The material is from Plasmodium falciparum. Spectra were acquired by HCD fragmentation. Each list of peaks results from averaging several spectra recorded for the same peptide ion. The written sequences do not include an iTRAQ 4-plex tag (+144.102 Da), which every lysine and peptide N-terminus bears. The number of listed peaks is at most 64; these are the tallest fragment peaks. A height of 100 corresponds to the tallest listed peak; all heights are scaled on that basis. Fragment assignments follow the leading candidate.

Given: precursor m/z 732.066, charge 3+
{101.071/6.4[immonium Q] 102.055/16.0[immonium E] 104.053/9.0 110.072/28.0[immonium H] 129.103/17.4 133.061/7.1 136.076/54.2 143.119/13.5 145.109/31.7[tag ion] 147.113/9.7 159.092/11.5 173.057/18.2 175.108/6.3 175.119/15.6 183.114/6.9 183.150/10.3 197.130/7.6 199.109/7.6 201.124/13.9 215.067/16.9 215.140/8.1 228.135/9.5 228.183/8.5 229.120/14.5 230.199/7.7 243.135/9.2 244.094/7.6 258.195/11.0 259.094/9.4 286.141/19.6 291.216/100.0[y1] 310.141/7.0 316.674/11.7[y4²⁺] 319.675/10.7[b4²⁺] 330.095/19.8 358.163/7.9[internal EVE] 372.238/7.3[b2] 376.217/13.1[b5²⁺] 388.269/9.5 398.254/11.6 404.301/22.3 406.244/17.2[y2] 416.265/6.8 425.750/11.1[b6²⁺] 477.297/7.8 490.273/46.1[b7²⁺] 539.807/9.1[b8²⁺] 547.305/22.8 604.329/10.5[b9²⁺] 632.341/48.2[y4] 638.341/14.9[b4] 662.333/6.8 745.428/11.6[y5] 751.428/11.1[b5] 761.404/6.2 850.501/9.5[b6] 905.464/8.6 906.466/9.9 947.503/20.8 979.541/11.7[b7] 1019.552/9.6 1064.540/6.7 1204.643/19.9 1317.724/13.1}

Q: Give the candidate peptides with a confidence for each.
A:
* VQHEIVEVEEILPEDK (firm)

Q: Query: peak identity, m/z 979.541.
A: For m/z 979.541, the assignment is b7: the first 7 residues (VQHEIVE), charge 1+.

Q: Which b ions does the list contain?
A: b2, b4, b5, b6, b7, b8 and b9.